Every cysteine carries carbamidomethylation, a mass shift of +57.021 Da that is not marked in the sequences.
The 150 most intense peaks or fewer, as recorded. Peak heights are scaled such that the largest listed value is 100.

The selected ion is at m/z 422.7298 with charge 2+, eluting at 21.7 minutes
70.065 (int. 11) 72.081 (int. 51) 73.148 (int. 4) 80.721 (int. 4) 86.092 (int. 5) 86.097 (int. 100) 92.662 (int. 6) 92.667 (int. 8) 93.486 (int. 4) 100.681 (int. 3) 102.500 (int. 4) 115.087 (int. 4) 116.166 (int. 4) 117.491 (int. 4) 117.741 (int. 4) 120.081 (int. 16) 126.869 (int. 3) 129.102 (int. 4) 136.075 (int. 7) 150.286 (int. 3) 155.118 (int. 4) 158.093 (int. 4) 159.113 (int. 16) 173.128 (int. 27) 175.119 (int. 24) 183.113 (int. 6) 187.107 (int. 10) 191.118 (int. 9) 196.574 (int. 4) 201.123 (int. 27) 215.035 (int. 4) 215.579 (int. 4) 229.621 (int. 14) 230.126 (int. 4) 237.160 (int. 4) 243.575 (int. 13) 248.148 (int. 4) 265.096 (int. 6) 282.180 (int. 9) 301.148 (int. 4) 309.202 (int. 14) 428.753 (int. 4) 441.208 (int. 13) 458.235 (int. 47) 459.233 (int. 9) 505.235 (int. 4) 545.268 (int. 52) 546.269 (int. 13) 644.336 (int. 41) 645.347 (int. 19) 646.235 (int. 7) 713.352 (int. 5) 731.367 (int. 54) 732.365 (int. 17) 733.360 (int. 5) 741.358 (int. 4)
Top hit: LSVSPGER - 99%
PTMs: none | Precursor mass error: +0.0 ppm | Cleavage: one end was not made by the enzyme
Assigned peaks:
y1	175.119
y4	458.235
y4²⁺	229.621
y5	545.268
y6	644.336
y7	731.367
b2	201.123
y1-NH3	158.093
y4-NH3	441.208
y7-H2O	713.352
b2-H2O	183.113
b3-H2O	282.180
a2	173.128
SV-CO internal	159.113
SV internal	187.107
Imm-P	70.065
Imm-V	72.081
Imm-L/I	86.097
y5 M+1	546.269
y7 M+1	732.365

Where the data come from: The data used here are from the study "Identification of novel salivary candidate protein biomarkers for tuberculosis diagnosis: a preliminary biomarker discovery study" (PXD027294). Biological source: Homo sapiens. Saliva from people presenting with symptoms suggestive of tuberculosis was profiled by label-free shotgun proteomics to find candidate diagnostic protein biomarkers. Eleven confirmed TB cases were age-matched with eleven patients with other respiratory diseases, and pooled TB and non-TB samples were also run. Experimental condition: material: saliva. The sample was digested using trypsin. The measurements used Q Exactive as the mass spectrometer and HCD for fragmentation.